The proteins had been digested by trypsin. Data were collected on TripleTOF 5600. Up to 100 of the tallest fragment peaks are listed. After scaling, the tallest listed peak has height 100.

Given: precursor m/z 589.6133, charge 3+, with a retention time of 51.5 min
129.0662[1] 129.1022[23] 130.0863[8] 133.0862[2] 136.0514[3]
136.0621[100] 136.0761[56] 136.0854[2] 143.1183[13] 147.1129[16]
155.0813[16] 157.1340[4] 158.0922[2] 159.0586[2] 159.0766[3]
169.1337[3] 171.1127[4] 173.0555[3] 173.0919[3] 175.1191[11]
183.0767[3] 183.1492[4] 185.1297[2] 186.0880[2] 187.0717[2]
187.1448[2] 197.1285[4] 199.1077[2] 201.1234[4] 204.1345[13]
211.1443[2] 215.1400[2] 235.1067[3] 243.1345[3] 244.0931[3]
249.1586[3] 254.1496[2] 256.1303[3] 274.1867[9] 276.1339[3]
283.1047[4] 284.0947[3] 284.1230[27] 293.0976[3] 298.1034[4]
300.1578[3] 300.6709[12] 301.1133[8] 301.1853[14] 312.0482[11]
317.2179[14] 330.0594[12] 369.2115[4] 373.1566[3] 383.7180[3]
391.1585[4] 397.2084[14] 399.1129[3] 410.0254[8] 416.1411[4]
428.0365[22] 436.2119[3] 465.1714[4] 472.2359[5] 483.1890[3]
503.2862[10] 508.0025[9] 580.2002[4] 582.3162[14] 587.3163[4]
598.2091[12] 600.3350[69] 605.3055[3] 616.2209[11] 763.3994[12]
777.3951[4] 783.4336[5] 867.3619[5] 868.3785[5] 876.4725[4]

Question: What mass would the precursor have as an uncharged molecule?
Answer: Evaluating 3 × (m/z − 1.00728) gives 1765.818 Da.

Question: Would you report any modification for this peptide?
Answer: No modifications to list.

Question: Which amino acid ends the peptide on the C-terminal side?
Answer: Lysine (K)

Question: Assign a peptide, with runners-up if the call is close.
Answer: EADGQDFQLYPGELGK (0.99)

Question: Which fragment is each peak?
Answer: 129.10 -> y1-H2O, 130.09 -> y1-NH3, 136.08 -> Y immonium, 147.11 -> y1, 173.09 -> a2, 183.08 -> b2-H2O, 204.13 -> y2, 244.09 -> int. ADG, 284.12 -> int. PGE, 298.10 -> b3-H2O, 300.16 -> int. GEL, 300.67 -> y6²⁺, 301.11 -> int. DGQ, 317.22 -> y3, 391.16 -> int. QDF, 397.21 -> int. PGEL, 416.14 -> int. DGQD, 503.29 -> y5, 598.21 -> b6-H2O, 600.34 -> y6, 616.22 -> b6, 763.40 -> y7

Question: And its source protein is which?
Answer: Probable Fe(2+)-trafficking protein (KPN78578_33300, A6TDX0), residues 13 to 28.

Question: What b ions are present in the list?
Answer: b6.